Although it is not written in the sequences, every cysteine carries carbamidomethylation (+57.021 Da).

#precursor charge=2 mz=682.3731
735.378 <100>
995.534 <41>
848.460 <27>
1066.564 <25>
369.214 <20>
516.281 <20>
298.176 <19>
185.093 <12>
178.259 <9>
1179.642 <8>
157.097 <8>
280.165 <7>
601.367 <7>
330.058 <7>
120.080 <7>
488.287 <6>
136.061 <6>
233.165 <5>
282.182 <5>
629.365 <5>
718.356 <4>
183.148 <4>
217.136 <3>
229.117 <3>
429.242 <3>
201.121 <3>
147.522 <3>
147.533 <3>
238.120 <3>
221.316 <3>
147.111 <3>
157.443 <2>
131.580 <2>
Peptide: SPLAFIPFSAGTR
Probability: 90%
Modifications: none | Calculated monoisotopic mass: 1362.7296 Da | Precursor error: +1.5 ppm | Matched intensity: 84% | Backbone bonds with an ion: 5 of 12 | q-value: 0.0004 | Source protein: Cytochrome P450 CYP4F13 (Cyp4f13, Q99N19) | Position in protein: 453-465 | Observed mass: 1362.732 Da | Residues whose order the peaks leave open: S1-P2, P7-R13
Peaks accounted for: 735.378 y7, 848.460 y8, 995.534 y9, 1066.564 y10, 1179.642 y11, 185.093 b2, 298.176 b3, 369.214 b4, 516.281 b5, 629.365 b6, 718.356 y7-17, 280.165 b3-18, 157.097 a2, 488.287 a5, 601.367 a6, 282.182 int. PLA, 120.080 Imm-F

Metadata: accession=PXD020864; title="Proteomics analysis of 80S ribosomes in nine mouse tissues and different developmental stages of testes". Organism of origin: Mus musculus. Experimental condition: material: liver; time: adult; extract: 80S ribosome (monosome) proteins. Enzyme used for proteolysis: trypsin. Spectra were recorded on Orbitrap Fusion Lumos using HCD fragmentation.